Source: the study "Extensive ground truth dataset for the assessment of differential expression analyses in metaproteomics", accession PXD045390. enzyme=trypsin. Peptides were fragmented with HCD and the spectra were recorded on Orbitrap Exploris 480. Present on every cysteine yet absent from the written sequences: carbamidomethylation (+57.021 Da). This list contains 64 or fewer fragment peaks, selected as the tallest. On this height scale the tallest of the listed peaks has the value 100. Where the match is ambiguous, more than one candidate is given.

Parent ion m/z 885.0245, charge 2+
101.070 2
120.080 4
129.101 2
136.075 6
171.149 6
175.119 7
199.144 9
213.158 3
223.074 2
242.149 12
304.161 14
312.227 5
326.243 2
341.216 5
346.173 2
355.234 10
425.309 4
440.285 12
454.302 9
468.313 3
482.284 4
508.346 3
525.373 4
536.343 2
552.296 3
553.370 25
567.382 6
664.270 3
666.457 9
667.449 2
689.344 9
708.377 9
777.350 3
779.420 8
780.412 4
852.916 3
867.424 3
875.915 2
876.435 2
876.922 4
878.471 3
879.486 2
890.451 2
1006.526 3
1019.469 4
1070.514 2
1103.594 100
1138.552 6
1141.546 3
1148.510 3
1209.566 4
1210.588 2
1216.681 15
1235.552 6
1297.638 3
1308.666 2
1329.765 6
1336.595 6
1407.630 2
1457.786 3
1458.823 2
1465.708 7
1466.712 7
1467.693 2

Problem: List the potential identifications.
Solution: VVIQLLPQVAPEHVAR
Match confidence: almost certain, 99%

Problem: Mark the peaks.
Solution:
| m/z | ion |
|---|---|
| 1103.59 | y10 |
| 553.37 | b5 |
| 1216.68 | y11 |
| 440.29 | b4 |
| 242.15 | int. IQ |
| 355.23 | int. IQL |
| 666.46 | b6 |
| 708.38 | y6 |
| 199.14 | b2 |
| 454.30 | int. VIQL |
| 779.42 | y7 |
| 175.12 | y1 |
| 1329.77 | y12 |
| 171.15 | a2 |
| 341.22 | int. VIQ |
| 312.23 | b3 |
| 482.28 | y4 |
| 525.37 | a5 |
| 878.47 | y8 |
| 213.16 | int. VI |
| 552.30 | y10++ |
| 1006.53 | y9 |
| 101.07 | Q immonium |
| 536.34 | b5-NH3 |
Another precursor seems to contribute: ISYATSEELLEEACR [z=2] - y5 664.27, y6 777.35, y10 1235.55, y11 1336.60